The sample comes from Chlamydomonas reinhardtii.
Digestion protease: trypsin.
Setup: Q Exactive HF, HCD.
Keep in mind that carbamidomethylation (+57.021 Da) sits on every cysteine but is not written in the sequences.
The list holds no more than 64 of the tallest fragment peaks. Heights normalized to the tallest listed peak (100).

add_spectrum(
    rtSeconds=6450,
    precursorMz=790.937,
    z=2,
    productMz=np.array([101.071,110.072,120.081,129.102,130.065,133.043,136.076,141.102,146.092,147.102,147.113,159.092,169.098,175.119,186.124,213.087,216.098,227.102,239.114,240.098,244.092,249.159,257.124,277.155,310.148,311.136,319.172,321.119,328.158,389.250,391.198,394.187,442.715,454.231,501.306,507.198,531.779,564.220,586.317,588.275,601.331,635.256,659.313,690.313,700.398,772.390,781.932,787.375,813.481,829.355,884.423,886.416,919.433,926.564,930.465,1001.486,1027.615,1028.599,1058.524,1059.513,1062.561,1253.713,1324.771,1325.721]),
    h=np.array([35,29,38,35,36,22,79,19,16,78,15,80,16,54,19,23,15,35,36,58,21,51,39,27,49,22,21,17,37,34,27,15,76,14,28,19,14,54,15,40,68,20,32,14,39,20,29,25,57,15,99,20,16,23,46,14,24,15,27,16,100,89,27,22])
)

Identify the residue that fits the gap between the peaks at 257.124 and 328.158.
Delta = 71.034; match: alanine (A) (residue mass 71.037).

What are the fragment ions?
y1 at 175.119, y3 at 389.250, y5 at 601.331, y6 at 700.398, y7 at 813.481, y8 at 926.564, y9 at 1027.615, y11 at 1253.713, b2 at 257.124, b3 at 328.158, b2-H2O at 239.114, b2-NH3 at 240.098, b3-H2O at 310.148, b3-NH3 at 311.136, a1 at 101.071, p-H2O++ at 781.932

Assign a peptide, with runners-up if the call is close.
QQAPETIIVPDTLR
Certainty: firm

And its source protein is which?
Uncharacterized protein (CHLRE_13g564500v5, A0A2K3CZ84), residues 318 to 331.

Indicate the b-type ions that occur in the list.
b2 and b3.

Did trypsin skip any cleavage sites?
No.